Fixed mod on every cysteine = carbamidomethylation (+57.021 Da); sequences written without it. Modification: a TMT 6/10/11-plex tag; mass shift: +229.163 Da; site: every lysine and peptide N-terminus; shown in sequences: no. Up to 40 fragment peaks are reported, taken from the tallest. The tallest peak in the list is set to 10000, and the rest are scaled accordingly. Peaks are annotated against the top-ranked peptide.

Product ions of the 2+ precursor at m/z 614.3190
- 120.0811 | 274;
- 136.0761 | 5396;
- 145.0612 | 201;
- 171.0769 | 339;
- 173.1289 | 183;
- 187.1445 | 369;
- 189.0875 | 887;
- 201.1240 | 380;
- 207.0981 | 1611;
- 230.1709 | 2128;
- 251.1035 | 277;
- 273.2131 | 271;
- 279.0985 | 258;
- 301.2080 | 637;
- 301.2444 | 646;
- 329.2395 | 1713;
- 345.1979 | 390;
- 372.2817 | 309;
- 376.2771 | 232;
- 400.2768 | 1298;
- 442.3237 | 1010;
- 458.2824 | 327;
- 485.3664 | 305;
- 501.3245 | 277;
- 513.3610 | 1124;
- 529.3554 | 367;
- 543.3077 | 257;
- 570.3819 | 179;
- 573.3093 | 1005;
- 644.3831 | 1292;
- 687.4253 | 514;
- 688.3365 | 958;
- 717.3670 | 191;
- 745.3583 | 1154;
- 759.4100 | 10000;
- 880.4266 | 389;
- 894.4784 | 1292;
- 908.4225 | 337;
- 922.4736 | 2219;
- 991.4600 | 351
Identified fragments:
  207.0981 y2 +TS
  329.2395 b1 +V
  442.3237 b2 +I
  529.3554 b3 +S
  644.3831 b4 +D
  759.4100 b5 +D
  922.4736 b6 +Y
  189.0875 y2-H2O
  301.2444 a1
  894.4784 a6
  173.1289 IS-CO internal
  201.1240 IS internal
  251.1035 DY-CO internal
  279.0985 DY internal
  136.0761 immonium Y
  230.1709 intact tag
Sequence: VISDDYVTS - very strong, 99%
Modifications: only the fixed ones
Elemental formula: C51[13C]4H87N10[15N]O20
Monoisotopic mass: 1226.6233 Da
Mass error: +0.1 ppm
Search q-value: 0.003
Source protein: Isoleucine--tRNA ligase, cytoplasmic (ILS1, P09436)
Position in protein: 308-316
Species: Saccharomyces cerevisiae
Peptide ends: one end was not made by the enzyme
Residues whose order the peaks leave open: T8-S9

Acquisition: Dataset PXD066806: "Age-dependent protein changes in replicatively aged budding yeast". Sample source (organism): Saccharomyces cerevisiae. Conditions of this sample: strain: BY4743 (diploid); material: isolated nuclei. Cleavage enzyme: trypsin. Which instrument? Q Exactive.